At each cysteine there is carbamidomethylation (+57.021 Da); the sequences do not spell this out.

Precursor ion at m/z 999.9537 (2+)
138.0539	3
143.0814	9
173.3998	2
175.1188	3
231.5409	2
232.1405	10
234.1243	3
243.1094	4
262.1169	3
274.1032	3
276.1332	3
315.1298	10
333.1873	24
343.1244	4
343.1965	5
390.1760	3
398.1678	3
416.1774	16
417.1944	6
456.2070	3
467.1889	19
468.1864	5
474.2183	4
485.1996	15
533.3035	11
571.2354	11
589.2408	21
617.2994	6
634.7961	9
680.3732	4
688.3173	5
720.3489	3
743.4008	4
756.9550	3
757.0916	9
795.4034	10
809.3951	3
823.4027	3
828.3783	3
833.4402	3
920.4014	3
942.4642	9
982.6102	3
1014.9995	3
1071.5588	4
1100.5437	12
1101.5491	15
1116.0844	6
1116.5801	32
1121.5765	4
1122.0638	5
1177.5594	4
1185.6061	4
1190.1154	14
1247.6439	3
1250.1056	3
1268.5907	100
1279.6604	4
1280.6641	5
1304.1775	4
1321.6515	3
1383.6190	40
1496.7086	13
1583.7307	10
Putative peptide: (carb)-VGDTSLDPNDFDFTVTGR
Posterior probability: 0.99
Also possible: -
Modified residues: carbamylation on the N-terminus; Formula: C85H127N23O33; Matched intensity: 54%; Protein: Methyl-CpG-binding protein 2 (MECP2, P51608); Location: 145-162
Labelled peaks:
ion	m/z
y(11)+	1268.5907
y(12)+	1383.6190
y(3)+	333.1873
b(4)+	416.1774
b(5)-H2O+	485.1996
y(13)+	1496.7086
y(5)+	533.3035
y(7)+	795.4034
y(14)+	1583.7307
y(2)+	232.1405
b(3)+	315.1298
y(11)++	634.7961
y(8)+	942.4642
b(1)+	143.0814
internal DTSL	417.1944
y(6)+	680.3732
internal GDT	274.1032
b(4)-H2O+	398.1678
y(17)-NH3++	920.4014
y(1)+	175.1188
b(8)+	828.3783

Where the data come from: Organism: Homo sapiens. The sample: strain: U2OS; extract: His10-SUMO-2 conjugate purification (denaturing). Proteins were digested with trypsin. Fragmentation used: HCD.